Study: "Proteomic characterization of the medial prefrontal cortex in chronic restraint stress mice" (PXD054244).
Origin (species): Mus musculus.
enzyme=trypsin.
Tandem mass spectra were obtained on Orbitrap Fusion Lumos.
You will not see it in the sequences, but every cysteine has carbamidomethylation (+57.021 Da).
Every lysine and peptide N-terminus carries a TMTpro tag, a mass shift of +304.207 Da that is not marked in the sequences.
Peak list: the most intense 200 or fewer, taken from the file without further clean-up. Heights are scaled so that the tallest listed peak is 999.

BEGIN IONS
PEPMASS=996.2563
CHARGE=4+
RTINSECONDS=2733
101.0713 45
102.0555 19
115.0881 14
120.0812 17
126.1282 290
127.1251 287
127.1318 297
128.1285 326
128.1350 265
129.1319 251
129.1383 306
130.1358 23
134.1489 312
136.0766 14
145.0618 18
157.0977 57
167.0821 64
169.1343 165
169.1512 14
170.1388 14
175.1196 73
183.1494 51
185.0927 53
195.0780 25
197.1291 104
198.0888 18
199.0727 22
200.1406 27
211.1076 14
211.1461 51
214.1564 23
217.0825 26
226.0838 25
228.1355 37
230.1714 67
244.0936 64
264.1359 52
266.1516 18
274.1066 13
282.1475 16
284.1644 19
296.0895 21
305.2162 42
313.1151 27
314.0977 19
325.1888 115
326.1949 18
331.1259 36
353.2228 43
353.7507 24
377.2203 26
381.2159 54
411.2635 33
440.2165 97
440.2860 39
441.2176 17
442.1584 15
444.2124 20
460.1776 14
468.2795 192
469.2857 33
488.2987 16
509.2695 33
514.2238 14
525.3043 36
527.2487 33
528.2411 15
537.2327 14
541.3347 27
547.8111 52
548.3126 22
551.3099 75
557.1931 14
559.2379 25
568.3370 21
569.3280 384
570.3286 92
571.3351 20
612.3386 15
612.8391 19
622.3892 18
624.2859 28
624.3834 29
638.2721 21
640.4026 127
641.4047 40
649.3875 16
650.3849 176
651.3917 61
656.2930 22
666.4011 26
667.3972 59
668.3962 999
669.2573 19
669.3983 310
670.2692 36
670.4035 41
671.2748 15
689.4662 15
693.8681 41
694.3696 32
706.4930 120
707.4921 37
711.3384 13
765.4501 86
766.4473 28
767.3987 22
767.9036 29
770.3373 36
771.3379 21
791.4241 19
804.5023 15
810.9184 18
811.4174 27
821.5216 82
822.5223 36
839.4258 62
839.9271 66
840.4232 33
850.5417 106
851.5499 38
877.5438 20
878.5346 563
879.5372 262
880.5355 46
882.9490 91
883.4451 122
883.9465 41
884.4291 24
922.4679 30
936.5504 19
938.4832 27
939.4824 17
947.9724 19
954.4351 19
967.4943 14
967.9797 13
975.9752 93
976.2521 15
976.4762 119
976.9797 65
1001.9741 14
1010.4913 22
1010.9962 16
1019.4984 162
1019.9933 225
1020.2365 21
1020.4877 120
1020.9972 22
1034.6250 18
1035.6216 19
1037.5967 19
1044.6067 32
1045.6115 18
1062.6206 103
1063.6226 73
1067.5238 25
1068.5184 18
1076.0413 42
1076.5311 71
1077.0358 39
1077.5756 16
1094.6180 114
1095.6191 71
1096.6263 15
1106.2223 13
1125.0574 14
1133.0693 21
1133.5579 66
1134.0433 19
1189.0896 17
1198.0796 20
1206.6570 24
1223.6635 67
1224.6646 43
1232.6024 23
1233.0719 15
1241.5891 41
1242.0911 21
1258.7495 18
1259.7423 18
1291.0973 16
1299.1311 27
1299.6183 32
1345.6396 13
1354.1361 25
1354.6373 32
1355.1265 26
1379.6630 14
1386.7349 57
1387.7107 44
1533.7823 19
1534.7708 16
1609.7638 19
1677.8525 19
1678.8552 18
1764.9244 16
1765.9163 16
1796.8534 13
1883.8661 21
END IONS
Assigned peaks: imm. Q (101.0713) | imm. E (102.0555) | imm. F (120.0812) | reporter ion (126.1282) | reporter ion (127.1251) | reporter ion (127.1318) | reporter ion (128.1285) | reporter ion (128.1350) | reporter ion (129.1319) | reporter ion (129.1383) | reporter ion (130.1358) | reporter ion (134.1489) | imm. Y (136.0766) | internal-SG (145.0618) | internal-PS-CO (157.0977) | internal-PS-H2O (167.0821) | internal-VP-CO (169.1343) | internal-VP-CO 13C (170.1388) | y1 (175.1196) | internal-PL-CO (183.1494) | internal-PS (185.0927) | internal-VP (197.1291) | internal-SE-H2O (199.0727) | internal-VQ-CO (200.1406) | internal-PL (211.1461) | internal-SE (217.0825) | internal-VQ (228.1355) | internal-QD (244.0936) | internal-PSP-H2O (264.1359) | internal-SPV-H2O (266.1516) | internal-SGE (274.1066) | internal-PSP (282.1475) | internal-SPV (284.1644) | whole tag (305.2162) | internal-QDS-H2O (313.1151) | internal-PVQ (325.1888) | internal-PVQ 13C (326.1949) | internal-QDS (331.1259) | y3 2+ (353.7507) | internal-PSPV (381.2159) | y4 2+ (411.2635) | internal-PVQD (440.2165) | a1 (440.2860) | internal-PVQD 13C (441.2176) | internal-SENL (444.2124) | b1 (468.2795) | b1 13C (469.2857) | internal-PVQDS (527.2487) | a2 (541.3347) | y7 2+ (547.8111) | y7 2+ 13C (548.3126) | b2 (569.3280) | b2 13C (570.3286) | b2 13C2 (571.3351) | y8 2+ (612.3386) | y8 2+ 13C (612.8391) | a3 (640.4026) | a3 13C (641.4047) | b3-H2O (650.3849) | b3-H2O 13C (651.3917) | internal-PVQDSE (656.2930) | b3 (668.3962) | b3 13C (669.3983) | b3 13C2 (670.4035) | y3-NH3 (689.4662) | y9 2+ (693.8681) | y9 2+ 13C (694.3696) | y3 (706.4930) | y3 13C (707.4921) | b4 (765.4501) | b4 13C (766.4473) | y10 2+ (767.3987) | y10 2+ 13C (767.9036) | y4-NH3 (804.5023) | y11 2+ (810.9184) | y11 2+ 13C (811.4174) | y4 (821.5216) | y4 13C (822.5223) | y12 2+ (839.4258) | y12 2+ 13C (839.9271) | y12 2+ 13C2 (840.4232) | a5 (850.5417) | a5 13C (851.5499) | b5 (878.5346) | b5 13C (879.5372) | b5 13C2 (880.5355) | y13 2+ (882.9490) | y13 2+ 13C (883.4451) | y13 2+ 13C2 (883.9465) | y5 (936.5504) | y15 2+ (975.9752) | y15 2+ 13C (976.4762) | y15 2+ 13C2 (976.9797) | y16-H2O 2+ (1010.4913) | y16-H2O 2+ 13C (1010.9962) | y16 2+ (1019.4984) | y16 2+ 13C (1019.9933) | y16 2+ 13C2 (1020.4877) | y16 2+ 13C3 (1020.9972) | a7 (1034.6250) | a7 13C (1035.6216) | y6 (1037.5967) | b7-H2O (1044.6067) | b7-H2O 13C (1045.6115) | b7 (1062.6206) | b7 13C (1063.6226) | y17-NH3 2+ (1067.5238) | y17 2+ (1076.0413) | y7 (1094.6180) | y7 13C (1095.6191) | y7 13C2 (1096.6263) | y8 (1223.6635) | y8 13C (1224.6646) | b9 (1258.7495) | b9 13C (1259.7423) | y22-NH3 2+ (1354.1361) | y22-NH3 2+ 13C (1354.6373) | y9 (1386.7349) | y10 (1533.7823) | y12 (1677.8525) | y12 13C (1678.8552)
Call: YTVPLPSPVQDSENLSGESGSFYEGTDDKVR, 99%
Modified residues: only the fixed ones; Precursor mass error: +4.6 ppm; Matched intensity: 84%; Bonds covered: 22 of 30; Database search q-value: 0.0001; Protein: Microtubule-associated protein 2 (Map2, P20357); Neutral mass: 3980.996 Da